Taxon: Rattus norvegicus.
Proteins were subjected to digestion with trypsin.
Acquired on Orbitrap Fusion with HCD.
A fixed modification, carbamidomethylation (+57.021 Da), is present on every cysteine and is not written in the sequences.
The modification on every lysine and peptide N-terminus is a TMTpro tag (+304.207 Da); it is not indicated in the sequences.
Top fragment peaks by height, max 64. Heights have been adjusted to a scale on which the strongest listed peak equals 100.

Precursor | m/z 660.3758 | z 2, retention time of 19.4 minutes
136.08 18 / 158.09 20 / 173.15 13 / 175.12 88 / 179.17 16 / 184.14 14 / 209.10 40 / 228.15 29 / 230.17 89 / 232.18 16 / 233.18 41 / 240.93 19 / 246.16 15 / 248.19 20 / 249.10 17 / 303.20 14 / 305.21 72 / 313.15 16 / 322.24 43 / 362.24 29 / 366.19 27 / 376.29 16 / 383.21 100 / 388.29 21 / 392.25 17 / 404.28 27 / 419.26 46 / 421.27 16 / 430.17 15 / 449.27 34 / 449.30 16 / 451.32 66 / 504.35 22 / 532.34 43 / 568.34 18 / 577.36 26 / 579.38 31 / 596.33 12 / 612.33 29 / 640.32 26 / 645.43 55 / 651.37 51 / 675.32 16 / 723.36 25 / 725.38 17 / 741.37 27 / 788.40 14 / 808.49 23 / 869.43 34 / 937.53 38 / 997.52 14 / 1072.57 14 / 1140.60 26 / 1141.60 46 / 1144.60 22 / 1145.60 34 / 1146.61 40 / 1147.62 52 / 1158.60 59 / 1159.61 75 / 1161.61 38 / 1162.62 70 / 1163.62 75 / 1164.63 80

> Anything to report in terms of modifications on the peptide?
No reportable modification.

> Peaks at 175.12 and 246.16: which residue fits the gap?
The spacing of 71.04 matches alanine (A), whose residue mass is 71.04.

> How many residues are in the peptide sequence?
The peptide has 8 residues.

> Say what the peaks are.
- immonium Y, 136.08
- y_1-NH3, 158.09
- y_1, 175.12
- y_2, 246.16
- tag ion, 305.21
- y_3-NH3, 366.19
- y_3, 383.21
- b_1, 419.26
- int(YEH), 430.17
- a_2, 504.35
- b_2, 532.34
- b_3, 645.43
- prec-H2O^2, 651.37
- y_5, 675.32
- y_6, 788.40
- b_4, 808.49
- b_5, 937.53

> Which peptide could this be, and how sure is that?
NLLYEHAR
Match confidence: 99%